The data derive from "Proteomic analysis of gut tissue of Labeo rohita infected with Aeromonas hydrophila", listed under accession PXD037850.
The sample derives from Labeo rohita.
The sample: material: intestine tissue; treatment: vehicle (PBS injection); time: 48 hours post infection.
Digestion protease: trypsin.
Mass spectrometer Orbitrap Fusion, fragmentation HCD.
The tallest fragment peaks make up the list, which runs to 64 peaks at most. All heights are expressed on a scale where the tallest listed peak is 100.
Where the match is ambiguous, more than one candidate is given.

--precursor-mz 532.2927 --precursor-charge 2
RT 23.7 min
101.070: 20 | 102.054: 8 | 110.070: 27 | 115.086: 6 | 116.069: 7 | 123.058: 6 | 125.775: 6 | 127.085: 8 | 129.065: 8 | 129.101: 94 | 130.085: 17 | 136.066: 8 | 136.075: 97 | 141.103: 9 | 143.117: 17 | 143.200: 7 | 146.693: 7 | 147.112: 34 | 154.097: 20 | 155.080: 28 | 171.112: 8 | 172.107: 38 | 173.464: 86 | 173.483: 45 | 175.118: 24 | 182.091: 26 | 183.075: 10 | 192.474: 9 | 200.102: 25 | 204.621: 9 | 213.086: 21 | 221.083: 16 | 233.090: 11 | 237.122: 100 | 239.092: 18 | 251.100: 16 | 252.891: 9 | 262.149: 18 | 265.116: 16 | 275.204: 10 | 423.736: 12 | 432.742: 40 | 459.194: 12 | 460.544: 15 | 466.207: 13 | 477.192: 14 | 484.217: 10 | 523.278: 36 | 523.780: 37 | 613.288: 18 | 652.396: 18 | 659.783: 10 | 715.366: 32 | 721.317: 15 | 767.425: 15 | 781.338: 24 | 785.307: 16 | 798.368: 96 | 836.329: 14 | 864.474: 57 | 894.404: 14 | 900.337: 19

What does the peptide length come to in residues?
9 amino acid residues.

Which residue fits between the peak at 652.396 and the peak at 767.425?
The gap comes to 115.029. The residue that fits is aspartate (D), residue mass 115.027.

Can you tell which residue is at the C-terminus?
Lysine, i.e. K.

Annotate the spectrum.
y_1 +K 147.112
y_2 +K 275.204
y_5 +TYI 652.396
y_6 +D 767.425
y_7 +P 864.474
y_7++ 432.742
b_2 +QA 200.102
y_1-H2O 129.101
y_1-NH3 130.085
y_7-H2O++ 423.736
b_2-H2O 182.091
b_2-NH3 183.075
a_1 101.070
a_2 172.107
p-H2O++ 523.278
p-NH3++ 523.780
PDTY internal 477.192
immonium Y 136.075

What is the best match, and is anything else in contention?
QAPDTYIKK
Estimated confidence: almost certain
Alternatives: nothing close

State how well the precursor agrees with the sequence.
theoretical_mz=532.2928; error=-0.1 ppm.